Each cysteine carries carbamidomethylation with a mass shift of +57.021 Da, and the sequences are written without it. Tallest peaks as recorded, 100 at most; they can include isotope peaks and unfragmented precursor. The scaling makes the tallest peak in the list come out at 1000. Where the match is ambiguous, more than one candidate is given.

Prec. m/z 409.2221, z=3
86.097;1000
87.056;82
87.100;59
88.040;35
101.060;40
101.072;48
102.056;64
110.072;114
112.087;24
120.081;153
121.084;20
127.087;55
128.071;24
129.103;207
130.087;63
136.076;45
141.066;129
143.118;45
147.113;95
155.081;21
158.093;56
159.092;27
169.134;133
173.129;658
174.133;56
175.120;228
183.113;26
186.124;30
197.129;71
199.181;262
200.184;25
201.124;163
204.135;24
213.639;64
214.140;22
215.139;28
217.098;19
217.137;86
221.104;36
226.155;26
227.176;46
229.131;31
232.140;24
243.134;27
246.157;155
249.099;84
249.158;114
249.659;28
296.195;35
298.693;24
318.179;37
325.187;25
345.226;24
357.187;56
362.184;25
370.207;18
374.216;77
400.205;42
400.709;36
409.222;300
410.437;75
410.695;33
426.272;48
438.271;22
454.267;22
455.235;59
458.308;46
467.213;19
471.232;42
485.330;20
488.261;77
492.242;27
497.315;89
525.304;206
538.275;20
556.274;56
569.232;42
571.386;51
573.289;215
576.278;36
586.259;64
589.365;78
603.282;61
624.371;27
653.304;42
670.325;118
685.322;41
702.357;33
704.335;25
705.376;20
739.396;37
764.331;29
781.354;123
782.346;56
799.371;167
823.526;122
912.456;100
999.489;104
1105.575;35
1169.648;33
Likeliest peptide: LLSLENTHNGK (confident, 99%)
Chemical formula: C52H88N16O18
Calculated monoisotopic mass: 1224.6463 Da
Precursor mass error: -1.4 ppm
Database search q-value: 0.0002
Peak assignments: 86.097 imm(L/I) | 87.056 imm(N) | 87.100 imm(L/I) M+1 | 102.056 imm(E) | 110.072 imm(H) | 129.103 y1-H2O+ | 130.087 y1-NH3+ | 147.113 y1+ | 186.124 y2-H2O+ | 199.181 a2+ | 200.184 a2+ M+1 | 204.135 y2+ | 227.176 b2+ | 296.195 b3-H2O+ | 318.179 y3+ | 409.222 precursor+++ | 455.235 y4+ | 538.275 y5-H2O+ | 653.304 y6-NH3+ | 670.325 y6+ | 781.354 y7-H2O+ | 782.346 y7-NH3+ | 799.371 y7+ | 912.456 y8+ | 999.489 y9+

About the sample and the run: Species: Enterobacter cloacae. Sample details: strain: ATCC 23355; material: cell lysate; extract: streptavidin enrichment of click-labelled proteins. The proteins had been digested by trypsin. The mass spectrometer used for acquisition was Q Exactive Plus. Multiply charged fragments may be listed at their singly charged m/z, since the data were charge-deconvoluted.